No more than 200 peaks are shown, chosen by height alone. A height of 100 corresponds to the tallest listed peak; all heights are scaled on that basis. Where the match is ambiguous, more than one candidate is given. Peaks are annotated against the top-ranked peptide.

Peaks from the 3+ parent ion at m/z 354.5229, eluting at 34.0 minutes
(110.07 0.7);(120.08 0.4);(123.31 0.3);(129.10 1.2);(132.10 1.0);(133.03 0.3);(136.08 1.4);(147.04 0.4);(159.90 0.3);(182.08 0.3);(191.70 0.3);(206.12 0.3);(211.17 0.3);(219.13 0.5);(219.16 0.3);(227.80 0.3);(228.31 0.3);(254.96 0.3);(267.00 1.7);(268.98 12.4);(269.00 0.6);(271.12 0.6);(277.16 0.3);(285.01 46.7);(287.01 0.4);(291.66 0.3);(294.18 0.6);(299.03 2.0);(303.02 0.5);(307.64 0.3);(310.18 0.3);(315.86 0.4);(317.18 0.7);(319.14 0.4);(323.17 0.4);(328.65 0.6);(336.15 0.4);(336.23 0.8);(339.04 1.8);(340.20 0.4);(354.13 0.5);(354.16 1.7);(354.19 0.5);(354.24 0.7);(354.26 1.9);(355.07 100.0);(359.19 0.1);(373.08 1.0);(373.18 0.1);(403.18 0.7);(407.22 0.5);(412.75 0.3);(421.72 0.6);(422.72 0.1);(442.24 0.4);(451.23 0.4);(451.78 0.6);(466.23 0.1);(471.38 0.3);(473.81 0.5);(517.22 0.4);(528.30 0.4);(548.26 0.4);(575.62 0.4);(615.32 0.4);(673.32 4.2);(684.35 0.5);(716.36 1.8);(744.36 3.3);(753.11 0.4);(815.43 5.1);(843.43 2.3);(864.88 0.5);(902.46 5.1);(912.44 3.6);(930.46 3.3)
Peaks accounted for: 132.10 = y1+, 219.13 = y2+, 271.12 = b2-NH3+, 328.65 = b5-NH3++, 403.18 = b3+, 517.22 = b4+, 673.32 = b5+, 716.36 = a6+, 744.36 = b6+, 815.43 = a7+, 843.43 = b7+, 902.46 = a8+, 912.44 = b8-H2O+, 930.46 = b8+
Peptide matches: {"MRDNRAVSL": "secure"}
Formula: C42H76N16O14S
Precursor error: +2.0 ppm
Share of listed intensity explained: 15%
Cleavages seen: 6 of 8
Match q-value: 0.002
Protein: Zinc finger and SCAN domain-containing protein 32 (ZSCAN32, Q9NX65)
Taxon: Homo sapiens
Neutral mass: 1060.547 Da

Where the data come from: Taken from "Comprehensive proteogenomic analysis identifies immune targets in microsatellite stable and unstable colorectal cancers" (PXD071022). The biological material was derived from Homo sapiens. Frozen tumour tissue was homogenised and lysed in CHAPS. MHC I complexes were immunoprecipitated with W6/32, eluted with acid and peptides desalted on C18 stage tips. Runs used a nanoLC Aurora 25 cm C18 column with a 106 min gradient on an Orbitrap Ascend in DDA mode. Recorded for this sample: material: primary tumor tissue (colon); clinical group: colorectal adenocarcinoma; extract: HLA class I peptides (W6/32 immunoprecipitation). Which protease was used? None; the peptides were measured undigested. The instrument was Orbitrap Ascend.